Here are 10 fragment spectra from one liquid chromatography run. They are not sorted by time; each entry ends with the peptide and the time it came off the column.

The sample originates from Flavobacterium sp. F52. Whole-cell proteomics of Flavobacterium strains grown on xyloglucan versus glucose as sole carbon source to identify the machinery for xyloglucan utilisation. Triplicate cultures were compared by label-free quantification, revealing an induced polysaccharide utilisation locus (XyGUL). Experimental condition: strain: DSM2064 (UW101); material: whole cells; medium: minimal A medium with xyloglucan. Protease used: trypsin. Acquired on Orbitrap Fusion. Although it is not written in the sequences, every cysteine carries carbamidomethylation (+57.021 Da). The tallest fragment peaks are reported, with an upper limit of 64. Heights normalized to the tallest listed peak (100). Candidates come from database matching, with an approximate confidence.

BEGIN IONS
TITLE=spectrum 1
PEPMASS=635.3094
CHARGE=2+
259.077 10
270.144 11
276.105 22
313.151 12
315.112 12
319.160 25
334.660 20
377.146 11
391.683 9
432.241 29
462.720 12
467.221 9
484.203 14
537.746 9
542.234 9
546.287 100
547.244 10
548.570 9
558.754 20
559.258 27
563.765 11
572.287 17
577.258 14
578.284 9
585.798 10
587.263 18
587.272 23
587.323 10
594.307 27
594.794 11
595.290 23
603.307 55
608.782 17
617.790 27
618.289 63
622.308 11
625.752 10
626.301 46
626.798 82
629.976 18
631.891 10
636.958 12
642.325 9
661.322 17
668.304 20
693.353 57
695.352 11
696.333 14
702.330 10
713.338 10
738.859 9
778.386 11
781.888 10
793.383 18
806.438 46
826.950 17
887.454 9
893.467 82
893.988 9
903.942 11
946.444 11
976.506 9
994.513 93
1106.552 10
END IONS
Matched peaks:
y3 319.160
y4 432.241
y5 546.287
y6 693.353
y7 806.438
y8 893.467
y9 994.513
b2 276.105
b3 377.146
b5 577.258
y9-H2O 976.506
b2-NH3 259.077
b3-CH4SO 313.151
b5-H2O 559.258
b8-CH4SO 887.454
prec-CH4SO++ 603.307
prec-H2O++ 626.301
prec-NH3++ 626.798
Ranked matches:
  M[Oxidation]QTSLFNIGDK (confident)
Recorded at 30.0 min

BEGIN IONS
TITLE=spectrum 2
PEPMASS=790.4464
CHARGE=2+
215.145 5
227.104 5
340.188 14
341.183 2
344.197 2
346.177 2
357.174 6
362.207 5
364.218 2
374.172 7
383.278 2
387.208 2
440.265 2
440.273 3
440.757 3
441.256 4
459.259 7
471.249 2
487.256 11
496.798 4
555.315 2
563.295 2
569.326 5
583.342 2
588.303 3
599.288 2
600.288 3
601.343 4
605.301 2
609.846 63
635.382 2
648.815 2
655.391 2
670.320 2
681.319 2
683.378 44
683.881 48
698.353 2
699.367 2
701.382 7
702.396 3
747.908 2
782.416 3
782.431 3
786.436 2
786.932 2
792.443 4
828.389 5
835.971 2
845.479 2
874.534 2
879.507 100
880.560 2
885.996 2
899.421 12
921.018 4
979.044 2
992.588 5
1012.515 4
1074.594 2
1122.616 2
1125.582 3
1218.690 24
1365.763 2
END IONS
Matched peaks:
y5 635.382
y7 879.507
y8 992.588
y8++ 496.798
y10 1218.690
y10++ 609.846
y11 1365.763
y11++ 683.378
b3 362.207
b4 459.259
b5 588.303
b6 701.382
b3-H2O 344.197
int. PE 227.104
int. PEI 340.188
int. FPE 374.172
int. IFPE 487.256
y11++ 13C 683.881
Ranked matches:
  TIFPEIPFALLYR (confident)
Further peaks fit a co-eluting peptide: VAGEVLLAFETEFR [z=2] - b4 357.174, b6 569.326, y5 681.319, y6 828.389, y7 899.421
Recorded at 46.4 min

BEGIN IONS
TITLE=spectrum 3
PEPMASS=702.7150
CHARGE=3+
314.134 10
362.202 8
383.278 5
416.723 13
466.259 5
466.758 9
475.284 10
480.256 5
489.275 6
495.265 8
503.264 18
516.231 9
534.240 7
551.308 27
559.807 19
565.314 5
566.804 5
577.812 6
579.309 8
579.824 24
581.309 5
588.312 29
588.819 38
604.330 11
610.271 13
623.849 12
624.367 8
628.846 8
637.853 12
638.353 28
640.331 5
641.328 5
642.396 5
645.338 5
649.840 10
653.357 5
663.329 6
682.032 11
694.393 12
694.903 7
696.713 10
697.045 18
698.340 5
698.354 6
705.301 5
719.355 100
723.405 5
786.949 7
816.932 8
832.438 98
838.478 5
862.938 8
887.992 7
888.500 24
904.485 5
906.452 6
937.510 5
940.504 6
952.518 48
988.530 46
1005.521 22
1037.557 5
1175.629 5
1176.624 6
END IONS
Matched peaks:
y3 362.202
y4 475.284
y5 604.330
y6 719.355
y7 832.438
y7++ 416.723
y8++ 466.259
y9 988.530
y10++ 551.308
y14++ 786.949
y16++ 887.992
y17++ 952.518
b5 534.240
b8 906.452
b9 1005.521
b9++ 503.264
b10++ 559.807
b11 1175.629
b11++ 588.312
b12++ 637.853
b13++ 694.393
b3-H2O 314.134
b5-H2O 516.231
b11-H2O++ 579.309
b12-H2O++ 628.846
prec-H2O+++ 696.713
prec-NH3+++ 697.045
b11++ 13C 588.819
b11 13C 1176.624
Ranked matches:
  TTETTKPFVLGVIDEIQSK (confident)
Recorded at 41.6 min

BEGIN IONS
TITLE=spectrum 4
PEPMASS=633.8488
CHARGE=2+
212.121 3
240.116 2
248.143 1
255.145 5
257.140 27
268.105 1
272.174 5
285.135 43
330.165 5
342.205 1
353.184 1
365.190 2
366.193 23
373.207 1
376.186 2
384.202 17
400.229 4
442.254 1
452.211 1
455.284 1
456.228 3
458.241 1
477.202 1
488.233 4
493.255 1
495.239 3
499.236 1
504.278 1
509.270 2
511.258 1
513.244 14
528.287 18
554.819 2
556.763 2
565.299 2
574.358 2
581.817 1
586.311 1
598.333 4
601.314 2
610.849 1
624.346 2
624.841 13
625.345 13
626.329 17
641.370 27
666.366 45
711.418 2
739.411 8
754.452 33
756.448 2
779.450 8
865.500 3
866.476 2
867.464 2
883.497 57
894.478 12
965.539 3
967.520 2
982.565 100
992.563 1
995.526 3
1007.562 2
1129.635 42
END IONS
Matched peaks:
y2 272.174
y3 400.229
y4 528.287
y5 641.370
y6 754.452
y7 883.497
y7++ 442.254
y8 982.565
y9 1129.635
b2 285.135
b3 384.202
b4 513.244
b5 626.329
b6 739.411
b7 867.464
b8 995.526
y2-NH3 255.145
y4-NH3 511.258
y5-NH3 624.346
y7-NH3 866.476
y8-NH3 965.539
b3-H2O 366.193
b4-H2O 495.239
a2 257.140
a5 598.333
a6 711.418
prec-H2O++ 624.841
int. FVE 376.186
int. VELI 455.284
prec-H2O++ 13C 625.345
Ranked matches:
  HFVELIQQPR (confident)
Recorded at 24.7 min

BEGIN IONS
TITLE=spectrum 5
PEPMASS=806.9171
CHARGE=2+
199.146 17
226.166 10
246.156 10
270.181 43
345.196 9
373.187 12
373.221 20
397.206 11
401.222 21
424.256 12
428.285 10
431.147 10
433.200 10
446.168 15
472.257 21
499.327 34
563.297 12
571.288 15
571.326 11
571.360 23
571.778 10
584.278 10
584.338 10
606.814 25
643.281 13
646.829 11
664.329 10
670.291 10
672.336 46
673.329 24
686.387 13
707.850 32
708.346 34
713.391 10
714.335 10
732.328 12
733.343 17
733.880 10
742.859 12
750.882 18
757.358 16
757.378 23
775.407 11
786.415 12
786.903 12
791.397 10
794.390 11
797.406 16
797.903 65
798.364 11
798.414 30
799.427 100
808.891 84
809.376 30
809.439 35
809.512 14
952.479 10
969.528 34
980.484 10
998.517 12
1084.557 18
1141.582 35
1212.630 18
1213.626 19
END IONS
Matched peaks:
y5 499.327
y8 799.427
y10 969.528
y11 1084.557
y12 1141.582
y12++ 571.288
y13 1212.630
y13++ 606.814
y14++ 672.336
y15++ 707.850
y16++ 757.378
b2 199.146
b3 270.181
b4 401.222
b5 472.257
prec-H2O++ 797.903
prec-NH3++ 798.414
int. VAMA 373.187
y15++ 13C 708.346
y13 13C 1213.626
Ranked matches:
  VVAMAGDGINDAPALAK (confident)
Recorded at 28.8 min

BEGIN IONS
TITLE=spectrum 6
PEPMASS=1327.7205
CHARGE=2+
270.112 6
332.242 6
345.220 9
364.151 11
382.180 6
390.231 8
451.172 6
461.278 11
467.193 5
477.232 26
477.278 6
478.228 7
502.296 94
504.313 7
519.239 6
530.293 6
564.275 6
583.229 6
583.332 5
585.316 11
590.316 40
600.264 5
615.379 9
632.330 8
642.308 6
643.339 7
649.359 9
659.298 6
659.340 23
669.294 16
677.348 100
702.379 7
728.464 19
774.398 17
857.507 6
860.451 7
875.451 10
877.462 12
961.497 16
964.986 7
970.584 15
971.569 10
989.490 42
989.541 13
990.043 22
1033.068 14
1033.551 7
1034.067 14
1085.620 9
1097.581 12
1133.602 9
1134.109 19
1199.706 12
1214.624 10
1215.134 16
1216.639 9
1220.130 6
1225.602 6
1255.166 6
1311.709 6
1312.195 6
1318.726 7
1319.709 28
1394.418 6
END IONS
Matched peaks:
y5 502.296
y6 615.379
y7 728.464
y8 857.507
y9 970.584
y10 1085.620
y19++ 989.541
y20++ 1033.068
y21++ 1097.581
y23++ 1214.624
b4 461.278
b5 590.316
b6 677.348
b7 774.398
b8 875.451
b9 989.490
b6-H2O 659.340
b12-NH3 1225.602
a9 961.497
int. YAE 364.151
int. LYAE 477.232
y19++ 13C 990.043
y23++ 13C 1215.134
Ranked matches:
  ILYAESPTNPGVDVIDLELLGNIAK (confident)
Recorded at 45.5 min

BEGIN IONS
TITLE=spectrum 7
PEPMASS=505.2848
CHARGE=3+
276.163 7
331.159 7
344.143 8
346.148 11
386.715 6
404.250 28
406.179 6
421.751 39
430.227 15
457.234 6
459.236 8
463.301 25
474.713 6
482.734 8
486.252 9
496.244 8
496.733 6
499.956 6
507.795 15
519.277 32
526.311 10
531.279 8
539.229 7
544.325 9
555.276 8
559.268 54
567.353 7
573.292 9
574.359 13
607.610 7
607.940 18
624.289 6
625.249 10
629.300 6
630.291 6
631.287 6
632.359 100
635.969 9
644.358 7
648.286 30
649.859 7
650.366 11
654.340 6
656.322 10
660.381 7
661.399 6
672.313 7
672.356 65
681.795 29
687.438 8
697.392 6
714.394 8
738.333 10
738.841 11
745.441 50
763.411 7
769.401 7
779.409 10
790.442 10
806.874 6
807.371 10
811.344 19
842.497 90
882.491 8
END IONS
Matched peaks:
y3 404.250
y4 519.277
y5 632.359
y6 745.441
y7 842.497
y7++ 421.751
y11++ 649.859
b3 331.159
b4 430.227
b5 559.268
b6 672.356
b7 769.401
b8 882.491
b6-H2O 654.340
a5 531.279
a6 644.358
int. DVE 344.143
int. LDKE 486.252
Ranked matches:
  SKDVELPLLDKEK (confident)
Recorded at 25.5 min

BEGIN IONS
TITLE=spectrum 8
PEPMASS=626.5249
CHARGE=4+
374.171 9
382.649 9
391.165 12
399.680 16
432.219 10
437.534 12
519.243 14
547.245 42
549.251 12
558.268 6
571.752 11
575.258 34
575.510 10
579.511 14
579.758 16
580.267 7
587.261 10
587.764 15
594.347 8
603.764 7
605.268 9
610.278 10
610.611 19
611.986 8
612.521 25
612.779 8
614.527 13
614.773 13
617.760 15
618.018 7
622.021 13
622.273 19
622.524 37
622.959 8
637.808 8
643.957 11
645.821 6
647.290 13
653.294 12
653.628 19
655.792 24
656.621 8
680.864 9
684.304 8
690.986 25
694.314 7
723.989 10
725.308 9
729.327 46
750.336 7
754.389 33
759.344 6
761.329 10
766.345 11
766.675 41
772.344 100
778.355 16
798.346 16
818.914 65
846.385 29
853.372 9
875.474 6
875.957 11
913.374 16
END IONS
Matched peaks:
y3 432.219
y4 547.245
y5 684.304
y6 798.346
y6++ 399.680
y7 913.374
y9++ 587.261
y10++ 655.792
y10+++ 437.534
y13++ 846.385
y14+++ 610.278
y15+++ 653.294
y16+++ 690.986
y17+++ 729.327
y18+++ 772.344
y18++++ 579.511
b14++ 853.372
y6-NH3++ 391.165
y10-NH3++ 647.290
prec-H2O++++ 622.021
prec-NH3++++ 622.273
y18++++ 13C 579.758
y9++ 13C 587.764
y14+++ 13C 610.611
prec-NH3++++ 13C 622.524
y15+++ 13C 653.628
Ranked matches:
  GMEDIEHHMLHFLDNHDEQR (confident)
Recorded at 38.7 min

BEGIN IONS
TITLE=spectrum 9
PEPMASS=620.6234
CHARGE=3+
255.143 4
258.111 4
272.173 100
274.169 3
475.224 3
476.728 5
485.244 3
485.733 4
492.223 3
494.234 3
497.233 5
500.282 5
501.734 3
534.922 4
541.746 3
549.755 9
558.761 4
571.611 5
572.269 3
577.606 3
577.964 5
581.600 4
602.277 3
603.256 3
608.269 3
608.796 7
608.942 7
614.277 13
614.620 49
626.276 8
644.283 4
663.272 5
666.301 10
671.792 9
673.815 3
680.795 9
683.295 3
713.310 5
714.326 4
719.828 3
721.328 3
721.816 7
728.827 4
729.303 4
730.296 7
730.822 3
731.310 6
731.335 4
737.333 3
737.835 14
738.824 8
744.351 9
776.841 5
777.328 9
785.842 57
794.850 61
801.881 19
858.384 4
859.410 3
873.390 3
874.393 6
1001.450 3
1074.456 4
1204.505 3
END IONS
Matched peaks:
y2 272.173
y4 500.282
y6 744.351
y7 873.390
y8 1001.450
y10++ 608.796
y12++ 737.835
y13++ 801.881
y13+++ 534.922
y14+++ 577.606
b2 258.111
b5 644.283
b6 731.310
b7 859.410
b8++ 494.234
b9++ 558.761
b11++ 680.795
b12++ 737.333
b13++ 794.850
y2-NH3 255.143
y8-H2O++ 492.223
b4-H2O 497.233
b5-H2O 626.276
b6-H2O 713.310
b8-NH3++ 485.733
b9-H2O++ 549.755
b10-H2O++ 614.277
b11-H2O++ 671.792
b12-NH3++ 728.827
b13-H2O++ 785.842
prec-H2O+++ 614.620
Ranked matches:
  EQKEESKQEEDIDPR (confident)
Recorded at 11.6 min

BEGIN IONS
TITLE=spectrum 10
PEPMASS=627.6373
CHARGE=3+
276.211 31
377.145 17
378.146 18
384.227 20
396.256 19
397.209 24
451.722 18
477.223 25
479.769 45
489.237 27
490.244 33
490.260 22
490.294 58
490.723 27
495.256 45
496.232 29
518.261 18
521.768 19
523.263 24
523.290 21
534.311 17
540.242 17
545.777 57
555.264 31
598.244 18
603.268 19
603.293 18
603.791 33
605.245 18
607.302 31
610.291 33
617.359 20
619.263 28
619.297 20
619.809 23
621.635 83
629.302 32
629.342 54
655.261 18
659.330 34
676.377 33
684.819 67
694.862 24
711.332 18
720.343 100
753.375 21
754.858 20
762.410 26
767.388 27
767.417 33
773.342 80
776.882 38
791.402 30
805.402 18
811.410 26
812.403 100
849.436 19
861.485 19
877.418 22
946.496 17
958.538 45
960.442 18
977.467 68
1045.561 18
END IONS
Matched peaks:
y4 490.294
y5 676.377
y6 791.402
y8 977.467
y8++ 489.237
y9++ 545.777
y10++ 603.293
y11++ 684.819
y12++ 720.343
y13++ 776.882
y13+++ 518.261
y14++ 812.403
y7-H2O++ 451.722
y8-NH3 960.442
y12-H2O++ 711.332
b5-H2O 495.256
b7-H2O 773.342
prec-H2O+++ 621.635
Ranked matches:
  QEALAYDLGEDWSQKK (confident)
Recorded at 31.6 min